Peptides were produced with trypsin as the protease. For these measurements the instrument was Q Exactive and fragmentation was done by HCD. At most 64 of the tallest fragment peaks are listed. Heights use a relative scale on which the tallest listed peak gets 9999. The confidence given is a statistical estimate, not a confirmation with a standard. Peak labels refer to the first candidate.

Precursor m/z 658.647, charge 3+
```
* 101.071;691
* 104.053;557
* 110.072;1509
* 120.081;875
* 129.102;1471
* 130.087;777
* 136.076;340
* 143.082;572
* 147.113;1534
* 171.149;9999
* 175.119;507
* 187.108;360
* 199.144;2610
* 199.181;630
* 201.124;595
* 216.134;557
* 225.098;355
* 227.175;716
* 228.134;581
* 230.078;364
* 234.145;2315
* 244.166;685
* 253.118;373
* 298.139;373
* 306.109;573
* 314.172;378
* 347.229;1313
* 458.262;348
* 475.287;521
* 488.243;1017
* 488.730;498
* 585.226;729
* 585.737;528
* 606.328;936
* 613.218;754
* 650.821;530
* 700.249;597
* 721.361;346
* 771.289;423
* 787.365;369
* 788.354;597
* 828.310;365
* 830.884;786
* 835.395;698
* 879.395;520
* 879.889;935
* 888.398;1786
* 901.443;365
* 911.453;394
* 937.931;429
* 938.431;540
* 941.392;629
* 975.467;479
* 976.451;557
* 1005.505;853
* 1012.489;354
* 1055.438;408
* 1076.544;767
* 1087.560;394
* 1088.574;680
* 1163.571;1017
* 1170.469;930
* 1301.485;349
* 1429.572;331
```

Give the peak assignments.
{"147.113": "y1", "234.145": "y2", "347.229": "y3", "475.287": "y4", "606.328": "y5", "721.361": "y6", "835.395": "y7", "1005.505": "y9", "1076.544": "y10", "1163.571": "y11", "650.821": "y12 2+", "787.365": "y15 2+", "830.884": "y16 2+", "888.398": "y17 2+", "937.931": "y18 2+", "199.144": "b2", "314.172": "b3", "129.102": "y1-H2O", "130.087": "y1-NH3", "216.134": "y2-H2O", "458.262": "y4-NH3", "879.395": "y17-H2O 2+", "879.889": "y17-NH3 2+", "171.149": "a2", "201.124": "internal LS", "225.098": "internal HS", "228.134": "internal IN", "230.078": "internal ND", "101.071": "imm. Q", "104.053": "imm. M", "110.072": "imm. H", "938.431": "y18 2+ isotope"}

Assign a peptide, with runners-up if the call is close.
VVDSGTDHSAGINDMQLSK (very strong)

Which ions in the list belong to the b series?
b2 and b3.

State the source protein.
Eukaryotic translation initiation factor 3 subunit I (eIF3i, O02195), residues 182 to 200.